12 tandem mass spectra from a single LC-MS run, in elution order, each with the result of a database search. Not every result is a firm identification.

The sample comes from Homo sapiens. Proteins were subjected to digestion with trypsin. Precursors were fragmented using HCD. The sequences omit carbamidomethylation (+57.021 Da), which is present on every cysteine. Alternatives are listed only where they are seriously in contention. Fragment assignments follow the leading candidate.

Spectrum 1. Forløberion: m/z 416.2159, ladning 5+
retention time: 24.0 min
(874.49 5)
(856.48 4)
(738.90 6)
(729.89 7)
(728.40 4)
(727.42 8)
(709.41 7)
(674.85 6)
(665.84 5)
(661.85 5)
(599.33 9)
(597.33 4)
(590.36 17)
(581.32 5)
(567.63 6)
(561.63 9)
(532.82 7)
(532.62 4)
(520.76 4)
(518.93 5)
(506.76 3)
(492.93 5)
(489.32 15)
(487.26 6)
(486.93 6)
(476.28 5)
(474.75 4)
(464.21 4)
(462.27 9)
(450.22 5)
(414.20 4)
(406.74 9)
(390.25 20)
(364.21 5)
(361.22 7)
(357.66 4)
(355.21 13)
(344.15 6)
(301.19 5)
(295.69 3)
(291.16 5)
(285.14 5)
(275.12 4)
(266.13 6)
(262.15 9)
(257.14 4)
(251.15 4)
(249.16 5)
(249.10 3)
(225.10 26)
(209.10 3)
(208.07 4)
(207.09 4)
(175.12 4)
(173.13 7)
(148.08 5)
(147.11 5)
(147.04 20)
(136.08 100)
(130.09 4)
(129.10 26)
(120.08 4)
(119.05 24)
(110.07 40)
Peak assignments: no assignments
ID: not identified

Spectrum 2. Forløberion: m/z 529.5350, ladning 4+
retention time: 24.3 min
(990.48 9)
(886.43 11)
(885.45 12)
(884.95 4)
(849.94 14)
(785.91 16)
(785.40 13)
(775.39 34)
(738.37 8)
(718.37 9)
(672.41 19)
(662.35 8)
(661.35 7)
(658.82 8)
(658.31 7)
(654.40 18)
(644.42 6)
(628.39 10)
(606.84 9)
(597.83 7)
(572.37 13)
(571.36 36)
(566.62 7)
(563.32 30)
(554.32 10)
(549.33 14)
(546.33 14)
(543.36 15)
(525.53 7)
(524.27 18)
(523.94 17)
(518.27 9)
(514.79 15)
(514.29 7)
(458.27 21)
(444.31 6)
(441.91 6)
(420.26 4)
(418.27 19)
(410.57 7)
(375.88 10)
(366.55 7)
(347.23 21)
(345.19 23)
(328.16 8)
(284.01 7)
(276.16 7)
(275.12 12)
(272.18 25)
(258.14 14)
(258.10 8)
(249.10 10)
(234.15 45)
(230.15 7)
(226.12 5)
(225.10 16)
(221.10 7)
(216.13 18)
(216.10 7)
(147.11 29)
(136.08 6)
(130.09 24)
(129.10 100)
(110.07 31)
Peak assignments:
y(1)	147.11
y(2)	234.15
y(3)	347.23
y(4)	418.27
y(5)	546.33
y(6)	661.35
y(7)	718.37
y(8)	775.39
y(10)	990.48
y(13)^2	658.31
b(3)	345.19
b(4)	458.27
b(5)	571.36
b(6)	672.41
b(10)^2	563.32
b(10)^3	375.88
b(11)^2	606.84
b(15)^2	785.40
b(15)^3	523.94
b(16)^3	566.62
b(17)^2	884.95
y(1)-H2O	129.10
y(1)-NH3	130.09
y(2)-H2O	216.13
y(9)-H2O	885.45
y(9)-NH3	886.43
b(3)-NH3	328.16
b(6)-H2O	654.40
b(10)-H2O^2	554.32
b(11)-H2O^2	597.83
b(12)-NH3^2	662.35
a(5)	543.36
internal SQ	216.10
internal SH	225.10
internal TK	230.15
H immonium	110.07
b(15)^3 13C	524.27
y(13)^2 13C	658.82
ID: STRLLTKTSHSQGGDQALSK [99%]
Molecular formula: C87H151N29O32

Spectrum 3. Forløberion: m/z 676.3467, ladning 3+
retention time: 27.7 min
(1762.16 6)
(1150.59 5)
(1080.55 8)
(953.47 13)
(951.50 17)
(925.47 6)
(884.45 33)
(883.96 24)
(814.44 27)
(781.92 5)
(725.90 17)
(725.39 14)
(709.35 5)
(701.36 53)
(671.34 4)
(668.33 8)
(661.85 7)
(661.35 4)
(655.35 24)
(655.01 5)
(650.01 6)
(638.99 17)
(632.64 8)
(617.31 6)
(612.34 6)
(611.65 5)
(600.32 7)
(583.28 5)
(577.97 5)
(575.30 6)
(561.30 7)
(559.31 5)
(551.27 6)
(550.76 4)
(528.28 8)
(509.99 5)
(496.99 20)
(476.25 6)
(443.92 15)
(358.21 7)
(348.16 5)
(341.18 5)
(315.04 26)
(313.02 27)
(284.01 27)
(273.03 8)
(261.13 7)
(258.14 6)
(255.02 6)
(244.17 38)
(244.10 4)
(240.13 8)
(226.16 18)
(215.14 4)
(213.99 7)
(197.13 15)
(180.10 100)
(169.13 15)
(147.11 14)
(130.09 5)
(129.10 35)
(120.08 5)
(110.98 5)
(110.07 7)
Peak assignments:
y(1)	147.11
y(2)	244.17
y(3)	358.21
y(5)	600.32
y(6)	701.36
y(7)	814.44
y(8)	951.50
y(8)^2	476.25
y(9)	1080.55
y(11)^2	661.35
y(12)^2	725.39
y(15)^2	883.96
b(2)	261.13
b(3)	348.16
y(1)-H2O	129.10
y(1)-NH3	130.09
y(2)-H2O	226.16
y(3)-NH3	341.18
y(5)-NH3	583.28
b(2)-CH4SO	197.13
precursor-CH4SO^3	655.01
H immonium	110.07
y(11)^2 13C	661.85
y(12)^2 13C	725.90
y(15)^2 13C	884.45
ID: IM[Oxidation]STEKIQEHITNQNPK [99%]
Molecular formula: C85H143N25O30S

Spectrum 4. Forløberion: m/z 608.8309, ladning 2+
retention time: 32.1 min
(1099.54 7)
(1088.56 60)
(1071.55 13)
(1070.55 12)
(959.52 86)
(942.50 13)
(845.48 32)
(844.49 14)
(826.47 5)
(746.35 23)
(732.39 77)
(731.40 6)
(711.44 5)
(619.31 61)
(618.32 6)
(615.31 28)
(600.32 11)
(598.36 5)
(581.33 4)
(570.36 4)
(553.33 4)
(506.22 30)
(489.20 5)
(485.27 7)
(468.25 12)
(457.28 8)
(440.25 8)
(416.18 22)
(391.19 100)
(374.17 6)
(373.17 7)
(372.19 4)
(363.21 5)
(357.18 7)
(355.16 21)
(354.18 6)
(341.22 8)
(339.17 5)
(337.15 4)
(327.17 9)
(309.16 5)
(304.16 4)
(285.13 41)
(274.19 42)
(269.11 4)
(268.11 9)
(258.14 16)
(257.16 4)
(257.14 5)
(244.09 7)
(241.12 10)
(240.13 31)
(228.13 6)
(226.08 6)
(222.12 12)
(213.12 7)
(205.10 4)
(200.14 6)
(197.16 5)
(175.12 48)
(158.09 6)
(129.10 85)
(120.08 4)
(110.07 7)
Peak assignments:
y(1)	175.12
y(2)	304.16
y(3)	391.19
y(4)	506.22
y(5)	619.31
y(6)	732.39
y(7)	845.48
y(8)	959.52
y(9)	1088.56
b(2)	258.14
b(3)	372.19
b(4)	485.27
b(5)	598.36
b(6)	711.44
b(7)	826.47
y(1)-NH3	158.09
y(3)-NH3	374.17
y(4)-NH3	489.20
y(8)-NH3	942.50
y(9)-H2O	1070.55
b(2)-H2O	240.13
b(2)-NH3	241.12
b(3)-H2O	354.18
b(3)-NH3	355.16
b(4)-NH3	468.25
b(5)-NH3	581.33
a(4)	457.28
a(5)	570.36
precursor-NH3^2	600.32
internal NL-CO	200.14
internal EN-H2O	226.08
internal NL	228.13
internal EN	244.09
internal ENL-H2O	339.17
internal NLL	341.22
internal ENL	357.18
y(9)-H2O 13C	1071.55
ID: KENLLLN[Deamidated]SER [99%]
Molecular formula: C51H89N15O19

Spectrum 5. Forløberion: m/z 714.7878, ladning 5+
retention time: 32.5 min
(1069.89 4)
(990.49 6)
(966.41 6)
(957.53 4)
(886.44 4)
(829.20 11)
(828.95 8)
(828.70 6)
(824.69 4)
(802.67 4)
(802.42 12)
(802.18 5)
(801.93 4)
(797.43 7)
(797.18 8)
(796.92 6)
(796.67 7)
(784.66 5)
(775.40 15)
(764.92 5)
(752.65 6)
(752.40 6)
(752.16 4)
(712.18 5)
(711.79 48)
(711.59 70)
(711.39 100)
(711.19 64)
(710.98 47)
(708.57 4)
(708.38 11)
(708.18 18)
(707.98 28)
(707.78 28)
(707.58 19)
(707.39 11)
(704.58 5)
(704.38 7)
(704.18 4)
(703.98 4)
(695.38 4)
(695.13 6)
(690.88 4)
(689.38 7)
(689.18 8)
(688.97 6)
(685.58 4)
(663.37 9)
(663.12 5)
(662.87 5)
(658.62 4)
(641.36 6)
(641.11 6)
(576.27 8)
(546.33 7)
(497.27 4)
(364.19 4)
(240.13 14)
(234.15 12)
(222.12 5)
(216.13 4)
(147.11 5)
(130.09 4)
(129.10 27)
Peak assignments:
y(1)	147.11
y(2)	234.15
y(5)	546.33
y(8)	775.40
y(10)	990.49
y(1)-H2O	129.10
y(1)-NH3	130.09
y(2)-H2O	216.13
b(2)-H2O	240.13
b(4)-H2O	497.27
precursor-H2O^5	710.98
precursor-NH3^5	711.19
precursor-NH3^5 13C	711.39
precursor-NH3^5 13C2	711.59
precursor-NH3^5 13C3	711.79
ID: EKKENLLLNSERSTRLLTKTSHSQGGDQALSK as its M+1 isotope [60%]

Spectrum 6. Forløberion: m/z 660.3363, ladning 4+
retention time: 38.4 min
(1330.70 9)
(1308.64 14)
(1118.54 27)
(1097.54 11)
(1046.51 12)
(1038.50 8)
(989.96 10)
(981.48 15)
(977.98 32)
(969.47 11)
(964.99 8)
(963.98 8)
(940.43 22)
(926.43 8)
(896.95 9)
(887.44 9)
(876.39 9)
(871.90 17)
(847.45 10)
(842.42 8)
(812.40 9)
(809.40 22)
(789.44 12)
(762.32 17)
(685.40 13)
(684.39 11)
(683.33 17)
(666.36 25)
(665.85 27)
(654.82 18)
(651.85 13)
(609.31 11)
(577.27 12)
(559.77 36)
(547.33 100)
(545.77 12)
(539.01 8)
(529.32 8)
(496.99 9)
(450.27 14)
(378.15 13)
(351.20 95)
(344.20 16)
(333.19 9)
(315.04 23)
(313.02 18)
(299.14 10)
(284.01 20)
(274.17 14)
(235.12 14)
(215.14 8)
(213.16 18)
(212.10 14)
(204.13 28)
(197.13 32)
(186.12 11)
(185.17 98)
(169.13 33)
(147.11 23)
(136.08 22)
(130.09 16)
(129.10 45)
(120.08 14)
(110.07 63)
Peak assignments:
y(1)	147.11
y(2)	204.13
y(3)	351.20
y(4)	450.27
y(5)	547.33
y(5)^2	274.17
y(6)	684.39
y(7)	847.45
y(9)	1097.54
y(11)	1308.64
y(11)^2	654.82
y(20)^3	809.40
y(21)^3	842.42
b(2)	213.16
b(11)	1330.70
b(11)^2	665.85
b(16)^2	977.98
b(17)^2	1046.51
b(20)^3	812.40
y(1)-H2O	129.10
y(1)-NH3	130.09
y(2)-H2O	186.12
y(3)-H2O	333.19
b(15)-H2O^2	887.44
b(16)-NH3^2	969.47
a(2)	185.17
internal PV-CO	169.13
internal PV	197.13
internal PN	212.10
internal HP	235.12
internal PNS	299.14
internal PVF	344.20
internal PNSYYH	762.32
H immonium	110.07
F immonium	120.08
Y immonium	136.08
ID: LVSAFRDKFEHPNSYYHPVFGK [99%]
Molecular formula: C125H176N32O32

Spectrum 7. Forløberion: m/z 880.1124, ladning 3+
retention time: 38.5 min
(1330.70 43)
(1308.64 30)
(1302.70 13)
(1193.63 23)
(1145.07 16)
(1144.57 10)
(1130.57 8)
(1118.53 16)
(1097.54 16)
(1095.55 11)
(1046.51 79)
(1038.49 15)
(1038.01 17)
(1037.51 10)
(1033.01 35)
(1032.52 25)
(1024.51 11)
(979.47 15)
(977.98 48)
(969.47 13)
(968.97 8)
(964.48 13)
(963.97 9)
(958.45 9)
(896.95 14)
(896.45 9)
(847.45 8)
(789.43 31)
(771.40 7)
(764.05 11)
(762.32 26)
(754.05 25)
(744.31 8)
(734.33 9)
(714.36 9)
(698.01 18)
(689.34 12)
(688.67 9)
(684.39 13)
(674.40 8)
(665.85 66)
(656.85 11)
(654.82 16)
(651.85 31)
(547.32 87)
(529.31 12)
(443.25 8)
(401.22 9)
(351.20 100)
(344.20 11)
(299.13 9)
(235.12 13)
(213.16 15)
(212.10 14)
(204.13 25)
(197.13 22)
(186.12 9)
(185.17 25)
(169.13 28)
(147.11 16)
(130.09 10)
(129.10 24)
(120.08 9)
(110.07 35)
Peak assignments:
y(1)	147.11
y(2)	204.13
y(3)	351.20
y(5)	547.32
y(6)	684.39
y(7)	847.45
y(9)	1097.54
y(11)	1308.64
y(11)^2	654.82
b(2)	213.16
b(6)	674.40
b(7)	789.43
b(10)	1193.63
b(11)	1330.70
b(11)^2	665.85
b(13)^2	771.40
b(15)^2	896.45
b(16)^2	977.98
b(17)^2	1046.51
b(19)^2	1144.57
y(1)-H2O	129.10
y(1)-NH3	130.09
y(2)-H2O	186.12
b(11)-H2O^2	656.85
b(16)-H2O^2	968.97
b(16)-NH3^2	969.47
b(17)-H2O^2	1037.51
a(2)	185.17
a(11)	1302.70
internal PV-CO	169.13
internal PV	197.13
internal PN	212.10
internal HP	235.12
internal PNS	299.13
internal PVF	344.20
internal PVFG	401.22
internal PNSYYH	762.32
H immonium	110.07
F immonium	120.08
b(15)^2 13C	896.95
b(17)-H2O^2 13C	1038.01
b(19)^2 13C	1145.07
ID: LVSAFRDKFEHPNSYYHPVFGK [99%]
Molecular formula: C125H176N32O32

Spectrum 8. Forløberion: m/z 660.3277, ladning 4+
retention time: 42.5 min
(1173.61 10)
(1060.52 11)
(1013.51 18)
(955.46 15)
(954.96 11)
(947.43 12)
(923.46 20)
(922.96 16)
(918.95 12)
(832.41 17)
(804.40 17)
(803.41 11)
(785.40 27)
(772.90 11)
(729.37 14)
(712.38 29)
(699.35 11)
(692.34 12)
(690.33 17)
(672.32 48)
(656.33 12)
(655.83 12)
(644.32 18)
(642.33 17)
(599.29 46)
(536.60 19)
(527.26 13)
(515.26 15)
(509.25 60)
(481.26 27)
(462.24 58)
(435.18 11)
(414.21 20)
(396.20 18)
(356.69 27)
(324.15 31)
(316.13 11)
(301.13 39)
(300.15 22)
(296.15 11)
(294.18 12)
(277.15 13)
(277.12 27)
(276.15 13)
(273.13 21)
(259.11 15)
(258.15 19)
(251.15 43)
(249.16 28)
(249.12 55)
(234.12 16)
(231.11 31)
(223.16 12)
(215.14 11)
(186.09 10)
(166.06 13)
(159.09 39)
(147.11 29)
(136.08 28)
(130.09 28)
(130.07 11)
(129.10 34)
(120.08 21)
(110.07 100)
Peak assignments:
y(1)	147.11
y(2)	276.15
y(3)	462.24
y(4)	599.29
y(4)^2	300.15
y(5)	712.38
y(5)^2	356.69
y(11)^2	692.34
y(13)^3	536.60
b(2)	277.12
b(5)	690.33
b(6)	803.41
y(1)-H2O	129.10
y(1)-NH3	130.09
y(2)-H2O	258.15
b(2)-H2O	259.11
b(4)-H2O	509.25
b(5)-H2O	672.32
b(6)-H2O	785.40
b(8)-H2O	1013.51
b(16)-H2O^2	954.96
b(16)-NH3^2	955.46
a(2)	249.12
precursor-H2O^4	655.83
internal IH-CO	223.16
internal YL-CO	249.16
internal IH	251.15
internal HY-CO	273.13
internal YL	277.15
internal HW-CO	296.15
internal HY	301.13
internal WE	316.13
internal HW	324.15
internal IHY	414.21
H immonium	110.07
F immonium	120.08
Y immonium	136.08
W immonium	159.09
ID: EFIHYLLDSHRPVGM[Oxidation]DIHWEK [99%]
Molecular formula: C121H176N32O33S

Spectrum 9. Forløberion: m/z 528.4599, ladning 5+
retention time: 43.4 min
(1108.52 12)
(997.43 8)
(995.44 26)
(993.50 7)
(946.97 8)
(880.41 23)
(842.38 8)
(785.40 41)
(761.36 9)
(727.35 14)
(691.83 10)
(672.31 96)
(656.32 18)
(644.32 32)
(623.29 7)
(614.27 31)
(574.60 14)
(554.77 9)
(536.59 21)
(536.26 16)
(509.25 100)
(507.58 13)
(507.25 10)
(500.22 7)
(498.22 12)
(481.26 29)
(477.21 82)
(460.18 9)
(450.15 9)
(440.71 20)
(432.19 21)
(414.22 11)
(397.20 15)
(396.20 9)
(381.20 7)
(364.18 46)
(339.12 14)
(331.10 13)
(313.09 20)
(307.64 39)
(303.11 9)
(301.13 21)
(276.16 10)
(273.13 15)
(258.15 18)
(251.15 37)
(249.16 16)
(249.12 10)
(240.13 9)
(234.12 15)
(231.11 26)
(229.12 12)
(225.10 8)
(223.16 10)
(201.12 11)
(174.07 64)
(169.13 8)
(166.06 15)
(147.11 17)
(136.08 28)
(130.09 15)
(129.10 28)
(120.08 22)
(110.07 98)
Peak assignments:
y(1)	147.11
y(2)	276.16
y(12)^3	507.58
y(13)^3	536.59
y(1)-H2O	129.10
y(1)-NH3	130.09
y(2)-H2O	258.15
b(4)-H2O	509.25
b(5)-H2O	672.31
b(6)-H2O	785.40
a(2)	249.12
internal SHR	381.20
H immonium	110.07
F immonium	120.08
Y immonium	136.08
ID: EFIHYLLDSHRPVGM[Oxidation]DIHWEK [60%]

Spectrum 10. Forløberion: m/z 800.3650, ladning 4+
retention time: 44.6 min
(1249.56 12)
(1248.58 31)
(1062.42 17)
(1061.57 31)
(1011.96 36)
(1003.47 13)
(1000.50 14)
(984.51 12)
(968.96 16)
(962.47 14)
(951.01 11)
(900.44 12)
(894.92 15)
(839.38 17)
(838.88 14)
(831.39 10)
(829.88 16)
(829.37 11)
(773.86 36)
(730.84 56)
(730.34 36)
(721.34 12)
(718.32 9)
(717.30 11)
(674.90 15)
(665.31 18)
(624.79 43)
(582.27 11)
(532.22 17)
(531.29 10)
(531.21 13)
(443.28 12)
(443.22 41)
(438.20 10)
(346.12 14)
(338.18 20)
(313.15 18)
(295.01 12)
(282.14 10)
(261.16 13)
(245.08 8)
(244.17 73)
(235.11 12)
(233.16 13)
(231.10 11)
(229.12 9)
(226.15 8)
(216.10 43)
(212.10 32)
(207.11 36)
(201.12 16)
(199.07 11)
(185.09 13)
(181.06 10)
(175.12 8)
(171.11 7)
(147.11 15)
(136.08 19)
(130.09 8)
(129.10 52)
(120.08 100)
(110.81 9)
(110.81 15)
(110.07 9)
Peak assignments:
y(1)	147.11
y(2)	244.17
y(5)	665.31
y(10)	1248.58
y(10)^2	624.79
y(12)^2	730.34
y(13)^2	773.86
y(15)^2	894.92
y(17)^2	1011.96
b(2)	216.10
b(5)	531.21
b(7)	717.30
b(10)	1062.42
y(1)-H2O	129.10
y(1)-NH3	130.09
y(2)-H2O	226.15
y(12)-H2O^2	721.34
y(14)-H2O^2	829.37
y(17)-NH3^2	1003.47
b(2)-NH3	199.07
internal SP	185.09
internal VT	201.12
internal SF-CO	207.11
internal PN	212.10
internal DI	229.12
internal TE	231.10
internal FL-CO	233.16
internal SF	235.11
internal ED	245.08
internal FL	261.16
internal TED	346.12
internal PNPE	438.20
F immonium	120.08
Y immonium	136.08
y(12)^2 13C	730.84
ID: SQEGESVTEDISFLESPNPENKDYEEPK as its M+1 isotope [90%]
Molecular formula: C136H205N33O56

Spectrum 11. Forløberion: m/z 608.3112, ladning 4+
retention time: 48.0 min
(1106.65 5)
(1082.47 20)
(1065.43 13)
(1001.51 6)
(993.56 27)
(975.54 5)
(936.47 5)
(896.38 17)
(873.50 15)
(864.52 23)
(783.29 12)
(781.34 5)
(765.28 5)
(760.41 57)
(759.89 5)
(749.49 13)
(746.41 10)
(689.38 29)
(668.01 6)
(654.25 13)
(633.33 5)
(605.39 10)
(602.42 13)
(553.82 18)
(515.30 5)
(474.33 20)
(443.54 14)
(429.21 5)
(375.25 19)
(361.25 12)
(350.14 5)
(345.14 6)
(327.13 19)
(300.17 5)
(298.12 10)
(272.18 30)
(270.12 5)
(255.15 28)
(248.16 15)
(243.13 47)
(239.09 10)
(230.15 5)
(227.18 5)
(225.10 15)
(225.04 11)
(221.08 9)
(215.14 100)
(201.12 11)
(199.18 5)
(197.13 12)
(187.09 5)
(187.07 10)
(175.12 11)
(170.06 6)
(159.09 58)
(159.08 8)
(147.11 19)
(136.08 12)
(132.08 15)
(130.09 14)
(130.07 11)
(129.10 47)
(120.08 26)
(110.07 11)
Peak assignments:
y(1)	147.11
y(4)	474.33
y(5)	602.42
y(6)	749.49
y(6)^2	375.25
y(7)	864.52
y(8)	993.56
y(9)	1106.65
y(9)^2	553.82
y(17)^2	1001.51
y(17)^3	668.01
b(2)	243.13
b(3)	429.21
y(1)-H2O	129.10
y(1)-NH3	130.09
y(8)-H2O	975.54
y(13)-NH3^2	759.89
y(16)-NH3^2	936.47
a(2)	215.14
internal DA	187.07
H immonium	110.07
F immonium	120.08
W immonium	159.09
ID: IEWLESHQDADIEDFKAKKK [90%]
Molecular formula: C109H168N28O35

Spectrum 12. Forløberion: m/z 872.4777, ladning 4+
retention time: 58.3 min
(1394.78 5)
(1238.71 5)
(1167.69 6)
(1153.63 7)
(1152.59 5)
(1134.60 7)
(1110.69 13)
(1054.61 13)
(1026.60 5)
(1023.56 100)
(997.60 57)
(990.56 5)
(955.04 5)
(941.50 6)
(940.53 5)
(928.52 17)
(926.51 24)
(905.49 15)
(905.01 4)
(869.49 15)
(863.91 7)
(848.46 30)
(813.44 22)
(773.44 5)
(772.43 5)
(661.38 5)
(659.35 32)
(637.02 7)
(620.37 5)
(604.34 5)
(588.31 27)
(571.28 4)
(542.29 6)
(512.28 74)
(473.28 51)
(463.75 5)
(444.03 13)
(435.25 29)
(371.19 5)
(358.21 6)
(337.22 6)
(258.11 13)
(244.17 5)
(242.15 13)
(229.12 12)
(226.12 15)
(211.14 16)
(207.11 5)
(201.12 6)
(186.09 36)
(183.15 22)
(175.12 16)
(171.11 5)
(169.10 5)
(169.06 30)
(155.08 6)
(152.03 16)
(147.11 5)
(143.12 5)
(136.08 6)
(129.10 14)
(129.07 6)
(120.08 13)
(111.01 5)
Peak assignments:
y(1)	175.12
y(5)	473.28
y(6)	588.31
y(7)	659.35
y(8)	772.43
y(9)	869.49
y(9)^2	435.25
y(10)	926.51
y(11)	1023.56
y(11)^2	512.28
y(12)	1152.59
b(2)	186.09
b(9)^2	463.75
b(18)^2	905.49
y(6)-NH3	571.28
y(12)-H2O	1134.60
b(2)-NH3	169.06
internal GA	129.07
internal VA-CO	143.12
internal PG	155.08
internal PA	169.10
internal VA	171.11
internal PL-CO	183.15
internal VE-CO	201.12
internal PL	211.14
internal QP	226.12
internal VE	229.12
internal GAL	242.15
internal EGA	258.11
internal EGAL	371.19
y(8) 13C	773.44
ID: GQPAPQPLHTLVLAAEEGALVAAVEPGPLADGAAVR as its M+1 isotope [90%]
Molecular formula: C155H253N43O48